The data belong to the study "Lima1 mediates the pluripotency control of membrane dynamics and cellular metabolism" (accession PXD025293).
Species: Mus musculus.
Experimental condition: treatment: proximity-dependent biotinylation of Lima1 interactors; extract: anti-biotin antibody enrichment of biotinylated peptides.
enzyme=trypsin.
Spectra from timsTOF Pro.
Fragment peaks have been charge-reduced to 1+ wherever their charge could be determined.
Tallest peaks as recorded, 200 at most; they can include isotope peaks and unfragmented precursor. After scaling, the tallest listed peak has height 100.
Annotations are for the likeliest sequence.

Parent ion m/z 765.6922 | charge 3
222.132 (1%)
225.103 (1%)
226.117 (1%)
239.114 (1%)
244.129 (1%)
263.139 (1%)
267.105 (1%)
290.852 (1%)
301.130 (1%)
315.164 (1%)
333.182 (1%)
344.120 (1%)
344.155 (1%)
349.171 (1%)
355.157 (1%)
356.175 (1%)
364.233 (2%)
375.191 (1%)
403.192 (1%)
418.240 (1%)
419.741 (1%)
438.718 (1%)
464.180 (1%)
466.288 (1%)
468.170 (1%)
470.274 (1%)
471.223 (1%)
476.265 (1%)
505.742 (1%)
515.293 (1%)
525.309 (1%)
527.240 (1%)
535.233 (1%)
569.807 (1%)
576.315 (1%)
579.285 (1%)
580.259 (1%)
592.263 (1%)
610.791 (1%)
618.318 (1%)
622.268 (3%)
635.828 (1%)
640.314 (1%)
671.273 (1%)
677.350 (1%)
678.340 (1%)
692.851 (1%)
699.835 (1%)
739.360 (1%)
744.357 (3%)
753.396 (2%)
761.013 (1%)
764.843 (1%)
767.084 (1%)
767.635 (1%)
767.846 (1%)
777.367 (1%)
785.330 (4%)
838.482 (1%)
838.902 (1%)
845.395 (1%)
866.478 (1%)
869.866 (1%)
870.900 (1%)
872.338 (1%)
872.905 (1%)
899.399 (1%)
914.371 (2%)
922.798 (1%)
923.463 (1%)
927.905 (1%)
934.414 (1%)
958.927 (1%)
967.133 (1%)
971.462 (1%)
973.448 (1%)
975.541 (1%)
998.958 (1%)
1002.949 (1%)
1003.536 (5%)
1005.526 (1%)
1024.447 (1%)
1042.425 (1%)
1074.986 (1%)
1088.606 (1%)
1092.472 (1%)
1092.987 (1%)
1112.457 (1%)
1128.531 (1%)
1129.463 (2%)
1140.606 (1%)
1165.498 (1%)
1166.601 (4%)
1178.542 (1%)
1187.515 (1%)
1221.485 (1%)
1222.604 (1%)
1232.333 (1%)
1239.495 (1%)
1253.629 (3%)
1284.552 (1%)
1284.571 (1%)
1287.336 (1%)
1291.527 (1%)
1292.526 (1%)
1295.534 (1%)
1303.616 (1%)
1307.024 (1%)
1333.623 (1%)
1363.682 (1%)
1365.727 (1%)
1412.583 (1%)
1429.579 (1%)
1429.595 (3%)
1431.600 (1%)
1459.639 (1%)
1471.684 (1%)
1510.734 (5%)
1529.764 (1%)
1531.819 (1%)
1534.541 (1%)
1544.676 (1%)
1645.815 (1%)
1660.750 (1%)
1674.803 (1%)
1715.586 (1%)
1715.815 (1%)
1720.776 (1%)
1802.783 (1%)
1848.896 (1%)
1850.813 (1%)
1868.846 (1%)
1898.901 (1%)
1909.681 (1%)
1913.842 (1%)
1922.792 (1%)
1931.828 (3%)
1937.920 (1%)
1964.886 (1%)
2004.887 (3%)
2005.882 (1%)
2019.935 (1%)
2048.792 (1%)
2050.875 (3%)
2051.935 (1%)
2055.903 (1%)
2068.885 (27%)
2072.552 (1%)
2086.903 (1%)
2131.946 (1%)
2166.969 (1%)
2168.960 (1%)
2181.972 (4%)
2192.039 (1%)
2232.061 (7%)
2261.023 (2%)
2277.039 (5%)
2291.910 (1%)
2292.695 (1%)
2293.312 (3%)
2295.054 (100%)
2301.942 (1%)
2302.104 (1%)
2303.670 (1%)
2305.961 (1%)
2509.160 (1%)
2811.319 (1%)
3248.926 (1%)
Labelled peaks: 244.129 = y2-H2O, 315.164 = y3-H2O, 364.233 = b3, 535.233 = y5, 576.315 = b5-CH4SO, 618.318 = b10-H2O++, 622.268 = y6, 640.314 = b5, 744.357 = parent-CH4SO+++, 753.396 = b6, 785.330 = y7, 838.482 = a7, 866.478 = b7, 914.371 = y8, 975.541 = a8, 1003.536 = b8, 1042.425 = y9, 1074.986 = b18++, 1129.463 = y10, 1166.601 = b9, 1253.629 = b10, 1292.526 = y11, 1363.682 = b11-H2O, 1429.595 = y12, 1510.734 = b12, 1802.783 = y15, 1898.901 = b16-CH4SO, 1931.828 = y16, 2004.887 = y17-CH4SO, 2005.882 = y17-CH4SO 13C, 2050.875 = y17-H2O, 2068.885 = y17, 2181.972 = y18, 2295.054 = parent
Sequence: LLHEM(ox)LLHYSQEYSSDADK, probability 99%
Mods: oxidation on M5; Theoretical neutral mass: 2294.0525 Da; Share of listed intensity explained: 74%; Protein's organism: Mus musculus; Order not fixed by the main ion series: S15-D18